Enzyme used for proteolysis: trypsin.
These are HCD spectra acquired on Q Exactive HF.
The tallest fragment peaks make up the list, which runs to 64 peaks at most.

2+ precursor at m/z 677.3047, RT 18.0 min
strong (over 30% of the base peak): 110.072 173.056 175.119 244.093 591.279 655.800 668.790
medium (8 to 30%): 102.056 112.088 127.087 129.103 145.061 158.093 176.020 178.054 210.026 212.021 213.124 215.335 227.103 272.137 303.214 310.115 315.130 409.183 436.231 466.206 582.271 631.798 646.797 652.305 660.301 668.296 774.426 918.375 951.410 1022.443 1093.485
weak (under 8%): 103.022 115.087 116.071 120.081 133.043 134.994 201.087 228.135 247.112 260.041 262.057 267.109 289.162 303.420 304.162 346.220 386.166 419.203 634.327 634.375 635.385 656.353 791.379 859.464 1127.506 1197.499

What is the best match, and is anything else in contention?
  (carb)-EAAAC(cam)RSEFGGR | 90%

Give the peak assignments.
102.056,imm(E)
112.088,imm(R-NH3)
120.081,imm(F)
133.043,imm(C(cam))
145.061,a1
158.093,y1-NH3
173.056,b1
175.119,y1
244.093,b2
272.137,y3-NH3
289.162,y3
315.130,b3
386.166,b4
419.203,y4-NH3
436.231,y4
582.271,y11-H2O 2+
591.279,y11 2+
652.305,y6
668.296,p-H2O 2+
668.790,p-NH3 2+
791.379,y7-NH3
918.375,b8
951.410,y8-NH3
1022.443,y9-NH3
1093.485,y10-NH3

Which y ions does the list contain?
y1, y3, y4, y6 and y11.

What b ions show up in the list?
b1, b2, b3, b4 and b8.

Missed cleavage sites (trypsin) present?
1, namely after R6.

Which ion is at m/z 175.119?
The peak at m/z 175.119 is assigned to y1, which represents the last residue (R), charge 1+.